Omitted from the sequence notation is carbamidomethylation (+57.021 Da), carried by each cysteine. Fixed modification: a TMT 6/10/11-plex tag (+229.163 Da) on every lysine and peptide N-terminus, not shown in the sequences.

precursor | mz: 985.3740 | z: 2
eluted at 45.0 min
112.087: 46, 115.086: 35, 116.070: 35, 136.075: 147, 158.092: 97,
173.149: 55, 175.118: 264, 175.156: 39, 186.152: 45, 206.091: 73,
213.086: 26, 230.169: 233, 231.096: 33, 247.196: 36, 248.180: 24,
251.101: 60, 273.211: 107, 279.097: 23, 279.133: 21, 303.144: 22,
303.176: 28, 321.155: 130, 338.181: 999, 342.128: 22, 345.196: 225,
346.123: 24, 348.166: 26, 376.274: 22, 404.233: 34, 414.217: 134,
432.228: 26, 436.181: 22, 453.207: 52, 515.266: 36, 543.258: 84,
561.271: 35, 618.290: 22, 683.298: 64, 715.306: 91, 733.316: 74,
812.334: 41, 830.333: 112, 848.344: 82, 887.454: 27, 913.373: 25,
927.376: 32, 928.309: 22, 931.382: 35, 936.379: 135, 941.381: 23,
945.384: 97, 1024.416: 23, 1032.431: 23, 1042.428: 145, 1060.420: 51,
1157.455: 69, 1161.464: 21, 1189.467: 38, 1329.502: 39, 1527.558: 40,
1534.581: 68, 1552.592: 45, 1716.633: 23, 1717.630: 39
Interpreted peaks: 175.118 -> y1 +R, 338.181 -> y2 +Y, 453.207 -> y3 +D, 683.298 -> y5 +TE, 812.334 -> y6 +E, 941.381 -> y7 +E, 1042.428 -> y8 +T, 1157.455 -> y9 +D, 1329.502 -> y11 +GD, 345.196 -> b1 +D, 928.309 -> b6, 158.092 -> y1-NH3, 321.155 -> y2-NH3, 436.181 -> y3-NH3, 1024.416 -> y8-H2O, 1527.558 -> y13-H3PO4, 414.217 -> b2-H3PO4, 543.258 -> b3-H3PO4, 715.306 -> b5-H3PO4, 830.333 -> b6-H3PO4, 931.382 -> b7-H3PO4, 1060.420 -> b8-H3PO4, 1189.467 -> b9-H3PO4, 1534.581 -> b12-H3PO4, 936.379 -> prec-H3PO4²⁺, 213.086 -> internal-TE-H2O, 231.096 -> internal-TE, 251.101 -> internal-DY-CO, 279.097 -> internal-DY, 346.123 -> internal-DTE, 112.087 -> immonium R-NH3, 136.075 -> immonium Y, 230.169 -> whole tag
First choice: DS[Phospho]EGDDTEETEDYR
Confidence: 95%
Elemental formula: C72[13C]4H114N18[15N]O40P
Monoisotopic mass: 1968.7313 Da
Precursor error: +1.1 ppm
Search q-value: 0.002
From protein: Bcl-2-associated transcription factor 1 (BCLAF1, Q9NYF8)
Measured neutral mass: 1968.733 Da
Specificity: one end was not made by the enzyme
Residues whose order the peaks leave open: S2-E3, G4-D5, T10-E11

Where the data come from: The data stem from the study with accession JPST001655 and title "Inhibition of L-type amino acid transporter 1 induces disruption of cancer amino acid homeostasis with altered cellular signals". The sample analysed here came from Homo sapiens. Proteins were cut into peptides with trypsin. The data come from Q Exactive.